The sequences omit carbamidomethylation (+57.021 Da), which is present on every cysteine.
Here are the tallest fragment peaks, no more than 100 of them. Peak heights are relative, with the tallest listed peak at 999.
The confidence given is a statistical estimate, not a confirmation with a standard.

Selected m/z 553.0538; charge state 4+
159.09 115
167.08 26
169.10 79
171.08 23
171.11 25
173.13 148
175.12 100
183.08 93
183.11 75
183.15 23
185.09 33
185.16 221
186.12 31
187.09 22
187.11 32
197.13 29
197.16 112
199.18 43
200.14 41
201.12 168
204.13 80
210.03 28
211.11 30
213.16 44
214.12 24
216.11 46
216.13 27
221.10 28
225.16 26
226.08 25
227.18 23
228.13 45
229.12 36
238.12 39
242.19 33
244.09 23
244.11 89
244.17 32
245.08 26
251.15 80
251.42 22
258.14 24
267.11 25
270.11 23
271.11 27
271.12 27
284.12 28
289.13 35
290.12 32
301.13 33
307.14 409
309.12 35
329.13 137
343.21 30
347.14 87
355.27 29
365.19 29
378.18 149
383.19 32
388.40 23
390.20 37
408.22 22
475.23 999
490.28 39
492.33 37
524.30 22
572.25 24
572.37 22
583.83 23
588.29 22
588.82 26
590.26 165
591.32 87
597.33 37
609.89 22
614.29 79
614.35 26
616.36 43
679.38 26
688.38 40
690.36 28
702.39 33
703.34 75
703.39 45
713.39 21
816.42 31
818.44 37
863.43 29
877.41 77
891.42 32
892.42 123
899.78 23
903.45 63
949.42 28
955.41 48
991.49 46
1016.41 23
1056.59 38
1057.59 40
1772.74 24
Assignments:
307.14,y2 +CK
378.18,y3 +A
475.23,y4 +P
238.12,y4^2
590.26,y5 +D
703.34,y6 +L
816.42,y7 +L
903.45,y8 +S
242.19,b2 +KL
355.27,b3 +I
492.33,b4 +H
1056.59,b9
597.33,b10^2 +H
289.13,y2-18
290.12,y2-17
572.25,y5-18
225.16,b2-17
588.82,b10-17^2
688.38,b12-18^2
284.12,internal-DPA
329.13,internal-PAC
365.19,internal-IHN
1057.59,b9 isotope
Sequence: KLIHNLAHEHLSLLDPACK
How sure: 0.99
Close rivals: nothing close
Modified residues: only the fixed ones
Molecular formula: C98H161N29O27S
Mass error: +1.1 ppm
Bonds covered: 12 of 18
Observed mass: 2208.186 Da

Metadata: Digestion enzyme: trypsin. Spectra were acquired on Q Exactive.